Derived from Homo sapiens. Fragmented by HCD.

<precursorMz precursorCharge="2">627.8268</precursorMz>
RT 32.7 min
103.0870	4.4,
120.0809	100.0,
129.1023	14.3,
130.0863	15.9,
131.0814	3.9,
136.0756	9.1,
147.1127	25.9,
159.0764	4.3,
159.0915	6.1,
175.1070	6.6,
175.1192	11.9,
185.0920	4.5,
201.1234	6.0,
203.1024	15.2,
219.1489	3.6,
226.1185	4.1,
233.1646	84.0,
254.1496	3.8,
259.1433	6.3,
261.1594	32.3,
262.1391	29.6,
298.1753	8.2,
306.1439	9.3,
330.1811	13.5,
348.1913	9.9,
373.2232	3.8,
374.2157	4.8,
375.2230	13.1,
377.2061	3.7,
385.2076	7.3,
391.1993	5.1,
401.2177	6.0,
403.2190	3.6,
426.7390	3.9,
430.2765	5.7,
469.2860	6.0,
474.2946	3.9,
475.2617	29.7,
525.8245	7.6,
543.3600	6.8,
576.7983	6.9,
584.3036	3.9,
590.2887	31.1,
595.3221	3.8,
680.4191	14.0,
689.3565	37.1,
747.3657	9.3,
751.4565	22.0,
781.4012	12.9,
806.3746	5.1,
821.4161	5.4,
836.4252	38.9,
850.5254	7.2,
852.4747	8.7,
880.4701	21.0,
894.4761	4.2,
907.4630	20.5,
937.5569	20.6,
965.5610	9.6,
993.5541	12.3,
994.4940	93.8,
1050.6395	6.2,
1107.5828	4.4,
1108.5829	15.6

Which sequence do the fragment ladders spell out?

Charge 2+ and m/z 627.8268 put the neutral mass of the precursor at 1253.639 Da.

y-ion series, C-terminus onward, starting at 19.018 (water plus a proton):
y1 175.1192: +156.1014 = R
y3 374.2157: +199.0965 = perhaps A + Q (order unknown)
y4 475.2617: +101.0460 = T
y5 590.2887: +115.0270 = D
y6 689.3565: +99.0678 = V
y7 836.4252: +147.0687 = F
y8 907.4630: +71.0378 = A
y9 994.4940: +87.0310 = S
y10 1107.5828: +113.0888 = L/I
Step from the last y ion to MH+: 147.06 = F

b ladder, read from the N-terminal end, beginning with a proton (1.007):
b2 261.1594: +260.1521 = perhaps F + L/I (order unknown)
b3 348.1913: +87.0319 = S

Result: FLSAFVDT{199.0965}R, incomplete where a mass is shown. L = Leu or Ile.

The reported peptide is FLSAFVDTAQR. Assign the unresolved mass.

199.0965: AQ, 199.096 by calculation
Calculated mass 1253.640 Da; observed 1253.639 Da.

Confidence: confident, 99%
Ions assigned: 120.08: Imm-F, 994.49: y9, 233.16: a2, 836.43: y7, 689.36: y6, 261.16: b2, 590.29: y5, 475.26: y4, 907.46: y8, 330.18: b3-H2O, 175.12: y1, 348.19: b3, 306.14: internal-SAF, 401.22: b4-H2O, 201.12: internal-LS, 374.22: y3, 1107.58: y10, 159.08: internal-SA, 131.08: internal-SA-CO
Likely co-fragmented peptide: TTISVAHLLAAR (2+), giving 203.10: b2, 403.22: b4, 430.28: y4, 543.36: y5, 680.42: y6, 751.46: y7, 850.53: y8, 937.56: y9, 1050.64: y10